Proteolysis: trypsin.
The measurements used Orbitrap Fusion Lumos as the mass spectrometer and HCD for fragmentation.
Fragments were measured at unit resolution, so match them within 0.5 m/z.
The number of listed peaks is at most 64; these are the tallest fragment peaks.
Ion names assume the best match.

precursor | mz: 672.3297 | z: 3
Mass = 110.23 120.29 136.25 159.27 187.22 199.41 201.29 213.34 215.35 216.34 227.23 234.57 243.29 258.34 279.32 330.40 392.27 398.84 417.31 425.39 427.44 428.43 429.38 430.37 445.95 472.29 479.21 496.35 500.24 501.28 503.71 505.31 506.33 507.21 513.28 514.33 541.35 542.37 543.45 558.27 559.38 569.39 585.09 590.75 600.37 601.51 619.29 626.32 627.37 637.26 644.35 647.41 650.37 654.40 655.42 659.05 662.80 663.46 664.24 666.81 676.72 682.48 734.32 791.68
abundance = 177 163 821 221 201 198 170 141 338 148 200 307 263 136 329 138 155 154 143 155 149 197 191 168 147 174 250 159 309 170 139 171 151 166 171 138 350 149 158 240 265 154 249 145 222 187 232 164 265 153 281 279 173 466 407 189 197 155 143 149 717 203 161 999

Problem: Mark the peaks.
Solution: y2 at 234.57, y5 at 505.31, y7 at 676.72, y8 at 791.68, y9^2+ at 445.95, y10^2+ at 503.71, y11^2+ at 585.09, b2 at 243.29, b4 at 500.24, b5 at 647.41, a2 at 215.35, p-H2O^3+ at 666.81, F immonium at 120.29, Y immonium at 136.25, W immonium at 159.27

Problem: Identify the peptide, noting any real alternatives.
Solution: LEWAFSLYDVDGNGTISK
Reliability: 99%

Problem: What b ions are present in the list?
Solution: b2, b4 and b5.

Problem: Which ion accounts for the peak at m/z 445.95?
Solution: m/z 445.95 = y9^2+; the last 9 residues (VDGNGTISK), charge 2+.

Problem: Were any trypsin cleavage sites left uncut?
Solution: No site was missed.